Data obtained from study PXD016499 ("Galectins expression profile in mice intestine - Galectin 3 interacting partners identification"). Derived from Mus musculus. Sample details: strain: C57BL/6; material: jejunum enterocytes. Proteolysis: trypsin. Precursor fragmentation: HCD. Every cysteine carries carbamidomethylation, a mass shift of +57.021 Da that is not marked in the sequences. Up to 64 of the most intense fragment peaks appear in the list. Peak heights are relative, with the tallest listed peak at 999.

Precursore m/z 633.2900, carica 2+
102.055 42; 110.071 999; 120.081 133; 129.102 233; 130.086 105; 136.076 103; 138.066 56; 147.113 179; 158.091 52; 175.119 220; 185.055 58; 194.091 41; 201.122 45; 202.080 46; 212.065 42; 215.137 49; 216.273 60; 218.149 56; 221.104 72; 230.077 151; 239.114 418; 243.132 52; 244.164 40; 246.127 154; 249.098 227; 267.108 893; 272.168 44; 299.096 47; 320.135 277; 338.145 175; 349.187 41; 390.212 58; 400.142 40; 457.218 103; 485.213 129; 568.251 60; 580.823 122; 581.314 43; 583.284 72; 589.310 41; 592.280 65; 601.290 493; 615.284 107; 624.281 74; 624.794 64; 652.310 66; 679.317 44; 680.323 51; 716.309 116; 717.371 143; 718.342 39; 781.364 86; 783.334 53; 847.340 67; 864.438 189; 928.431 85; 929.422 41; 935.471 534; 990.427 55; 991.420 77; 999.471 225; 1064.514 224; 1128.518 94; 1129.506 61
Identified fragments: [(102.06, "imm. E"), (110.07, "imm. H"), (120.08, "imm. F"), (158.09, "y1-NH3"), (175.12, "y1"), (239.11, "a2"), (249.10, "b2-H2O"), (267.11, "b2"), (320.14, "b3-H2O"), (338.15, "b3"), (390.21, "y4"), (457.22, "a4"), (485.21, "b4"), (568.25, "b5-CH4SO"), (601.29, "prec-CH4SO 2+"), (624.28, "prec-H2O 2+"), (717.37, "y7-CH4SO"), (781.36, "y7"), (864.44, "y8-CH4SO"), (928.43, "y8"), (935.47, "y9-CH4SO"), (999.47, "y9"), (1064.51, "y10-CH4SO"), (1128.52, "y10")]
Proposed peptide: HEAFM(+15.99)PFSAGR - 99%
Chemical formula: C56H80N16O16S; Calculated monoisotopic mass: 1264.5659 Da; Bonds covered: 6 of 10; Organism: Mus musculus; Precursor neutral mass: 1264.565 Da; Order not fixed by the main ion series: M5-F7, S8-G10